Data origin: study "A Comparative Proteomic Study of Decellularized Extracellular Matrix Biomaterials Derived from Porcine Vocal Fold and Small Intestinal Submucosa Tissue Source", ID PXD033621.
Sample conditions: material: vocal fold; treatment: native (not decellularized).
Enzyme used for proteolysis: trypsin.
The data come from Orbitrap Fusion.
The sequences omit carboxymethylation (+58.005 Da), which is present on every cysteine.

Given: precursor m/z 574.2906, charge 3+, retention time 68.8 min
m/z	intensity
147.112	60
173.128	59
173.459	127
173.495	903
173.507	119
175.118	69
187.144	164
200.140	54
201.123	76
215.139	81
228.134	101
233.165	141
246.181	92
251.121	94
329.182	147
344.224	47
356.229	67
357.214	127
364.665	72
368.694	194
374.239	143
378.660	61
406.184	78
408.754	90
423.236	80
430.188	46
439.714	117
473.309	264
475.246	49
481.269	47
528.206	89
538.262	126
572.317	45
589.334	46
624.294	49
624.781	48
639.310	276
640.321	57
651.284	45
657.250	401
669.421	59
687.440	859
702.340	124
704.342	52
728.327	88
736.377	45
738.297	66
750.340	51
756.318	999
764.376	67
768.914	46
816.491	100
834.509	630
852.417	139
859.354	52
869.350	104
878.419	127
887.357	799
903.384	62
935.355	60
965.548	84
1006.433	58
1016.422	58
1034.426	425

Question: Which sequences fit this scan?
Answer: SSSHEEVMFLTVQVK
Confidence in the match: 0.99
Lower-ranked matches: none

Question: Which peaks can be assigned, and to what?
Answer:
147.112 y1
173.128 int TV-CO
187.144 int LT-CO
200.140 int VQ-CO
201.123 int TV
215.139 int LT
228.134 int VQ
246.181 y2
329.182 int TVQ
344.224 y6^2
356.229 y3-H2O
357.214 y3-NH3
374.239 y3
378.660 b7^2
408.754 y7-H2O^2
473.309 y4
528.206 b5
624.781 b11^2
657.250 b6
687.440 y6
756.318 b7
816.491 y7-H2O
834.509 y7
869.350 b8-H2O
887.357 b8
965.548 y8
1006.433 a9
1016.422 b9-H2O
1034.426 b9

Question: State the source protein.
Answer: Alpha-2-macroglobulin (A2M, A0A8D1JCS4), residues 94 to 108 (other genes whose proteins hold it: 10).

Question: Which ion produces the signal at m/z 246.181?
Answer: The ion at m/z 246.181 is y2, corresponding to the last 2 residues (VK), charge 1+.

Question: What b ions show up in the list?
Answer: b5, b6, b7, b8, b9 and b11.

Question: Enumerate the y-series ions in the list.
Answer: y1, y2, y3, y4, y6, y7 and y8.